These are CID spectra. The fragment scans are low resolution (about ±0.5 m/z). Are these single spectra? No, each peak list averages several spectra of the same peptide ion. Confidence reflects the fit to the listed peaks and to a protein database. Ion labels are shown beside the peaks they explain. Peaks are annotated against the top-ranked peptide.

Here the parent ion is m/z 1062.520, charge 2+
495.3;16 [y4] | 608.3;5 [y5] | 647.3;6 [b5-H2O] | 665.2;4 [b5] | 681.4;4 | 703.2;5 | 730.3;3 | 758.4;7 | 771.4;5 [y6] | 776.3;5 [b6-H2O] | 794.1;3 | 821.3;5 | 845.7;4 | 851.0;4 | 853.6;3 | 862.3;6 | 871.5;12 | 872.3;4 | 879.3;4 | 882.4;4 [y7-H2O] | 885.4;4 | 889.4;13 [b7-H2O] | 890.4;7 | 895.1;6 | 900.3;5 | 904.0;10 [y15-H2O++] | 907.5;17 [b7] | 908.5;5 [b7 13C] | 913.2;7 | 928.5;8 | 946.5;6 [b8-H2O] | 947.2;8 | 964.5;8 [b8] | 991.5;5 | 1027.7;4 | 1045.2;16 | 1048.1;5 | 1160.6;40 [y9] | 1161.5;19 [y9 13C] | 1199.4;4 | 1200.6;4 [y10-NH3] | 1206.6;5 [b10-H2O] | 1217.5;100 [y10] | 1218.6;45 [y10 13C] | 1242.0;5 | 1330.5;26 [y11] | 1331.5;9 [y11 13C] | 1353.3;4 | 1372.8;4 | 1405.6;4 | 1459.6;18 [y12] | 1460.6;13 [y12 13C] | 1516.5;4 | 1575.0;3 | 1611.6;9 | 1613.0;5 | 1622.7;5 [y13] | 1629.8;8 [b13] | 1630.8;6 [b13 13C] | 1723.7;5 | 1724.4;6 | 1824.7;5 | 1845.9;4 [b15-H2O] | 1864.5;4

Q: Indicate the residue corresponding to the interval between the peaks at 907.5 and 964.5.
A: The peaks are 57.0 apart, matching glycine (G) with residue mass 57.0.

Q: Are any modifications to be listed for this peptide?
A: No modifications to list.

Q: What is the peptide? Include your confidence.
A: LWTTYELGPYEYISFNK (99%)

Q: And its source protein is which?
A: Long-chain-fatty-acid--CoA ligase 2 (lcf2, Q9P7D7), residues 89 to 105.

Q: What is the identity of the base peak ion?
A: Peak at m/z 1217.5, assigned y10: the last 10 residues (GPYEYISFNK), charge 1+.